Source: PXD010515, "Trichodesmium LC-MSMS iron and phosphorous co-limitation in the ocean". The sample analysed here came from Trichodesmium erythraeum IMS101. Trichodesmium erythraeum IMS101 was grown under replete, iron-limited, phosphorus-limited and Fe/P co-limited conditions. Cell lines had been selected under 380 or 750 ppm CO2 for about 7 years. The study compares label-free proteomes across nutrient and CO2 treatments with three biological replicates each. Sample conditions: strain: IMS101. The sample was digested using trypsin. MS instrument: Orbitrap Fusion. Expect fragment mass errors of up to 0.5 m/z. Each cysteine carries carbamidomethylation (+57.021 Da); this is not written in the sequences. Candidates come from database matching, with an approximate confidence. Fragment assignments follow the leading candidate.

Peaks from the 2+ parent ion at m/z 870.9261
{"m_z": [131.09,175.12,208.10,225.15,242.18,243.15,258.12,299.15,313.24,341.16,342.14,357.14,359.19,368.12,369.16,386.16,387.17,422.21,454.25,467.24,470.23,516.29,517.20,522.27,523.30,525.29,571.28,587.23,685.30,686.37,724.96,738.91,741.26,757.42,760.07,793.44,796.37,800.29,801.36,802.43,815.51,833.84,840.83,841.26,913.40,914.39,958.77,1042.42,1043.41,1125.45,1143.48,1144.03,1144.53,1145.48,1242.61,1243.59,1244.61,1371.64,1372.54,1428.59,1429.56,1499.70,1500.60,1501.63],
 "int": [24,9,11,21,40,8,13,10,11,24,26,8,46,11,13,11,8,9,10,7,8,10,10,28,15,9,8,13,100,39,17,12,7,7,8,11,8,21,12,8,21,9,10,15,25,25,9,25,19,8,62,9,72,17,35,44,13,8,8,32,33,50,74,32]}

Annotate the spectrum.
175.12 y1 +R | 359.19 y3 +PS | 522.27 y4 +Y | 685.30 y5 +Y | 800.29 y6 +D | 913.40 y7 +I | 1042.42 y8 +E | 1143.48 y9 +T | 1242.61 y10 +V | 1371.64 y11 +E | 1428.59 y12 +G | 1499.70 y13 +A | 242.18 b2 +IQ | 313.24 b3 +A | 341.16 y3-H2O | 1125.45 y9-H2O | 741.26 y13-H2O++ | 225.15 b2-NH3 | 342.14 y3-NH3 or a4 | 686.37 y5 isotope | 801.36 y6 isotope | 1043.41 y8 isotope | 1429.56 y12 isotope

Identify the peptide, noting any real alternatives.
* IQAGEVTEIDYYPSR (prob. 0.99)

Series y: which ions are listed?
y1, y3, y4, y5, y6, y7, y8, y9, y10, y11, y12 and y13.

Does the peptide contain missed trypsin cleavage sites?
There are none.

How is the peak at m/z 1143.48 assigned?
m/z 1143.48 is identified as y9, representing the last 9 residues (TEIDYYPSR), charge 1+.

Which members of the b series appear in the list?
b2 and b3.